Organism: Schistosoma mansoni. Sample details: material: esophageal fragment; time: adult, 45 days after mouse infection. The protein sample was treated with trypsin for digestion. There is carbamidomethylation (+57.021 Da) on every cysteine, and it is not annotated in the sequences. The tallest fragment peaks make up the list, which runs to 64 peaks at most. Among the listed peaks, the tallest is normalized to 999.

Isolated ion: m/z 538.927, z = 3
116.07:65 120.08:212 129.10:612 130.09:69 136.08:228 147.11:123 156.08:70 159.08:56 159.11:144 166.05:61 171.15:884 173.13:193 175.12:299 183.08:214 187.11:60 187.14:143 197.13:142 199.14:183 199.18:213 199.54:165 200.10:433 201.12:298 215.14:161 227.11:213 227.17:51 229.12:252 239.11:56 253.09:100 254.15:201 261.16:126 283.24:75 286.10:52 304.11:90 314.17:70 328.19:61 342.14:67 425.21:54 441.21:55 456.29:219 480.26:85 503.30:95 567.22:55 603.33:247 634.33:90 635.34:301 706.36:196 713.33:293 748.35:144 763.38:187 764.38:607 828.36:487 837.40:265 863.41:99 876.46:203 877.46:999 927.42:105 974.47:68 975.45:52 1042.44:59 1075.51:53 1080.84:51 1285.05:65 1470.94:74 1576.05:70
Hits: {"ASLLTSDVN[Deamidated]CKYDK": "99%"}
Molecular formula: C68H111N17O26S; Share of listed intensity explained: 20%; Bonds covered: 7 of 13; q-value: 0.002; Taxon: Schistosoma mansoni; Order taken from the database: A1-S2, L3-S6, C10-K11, Y12-D13
Peak labels: 129.10 -> y1-H2O | 828.36 -> y6 | 713.33 -> y5 | 136.08 -> imm Y | 254.15 -> b3-H2O | 147.11 -> y1 | 927.42 -> y7 | 130.09 -> y1-NH3 | 1042.44 -> y8 | 159.08 -> b2 | 425.21 -> y3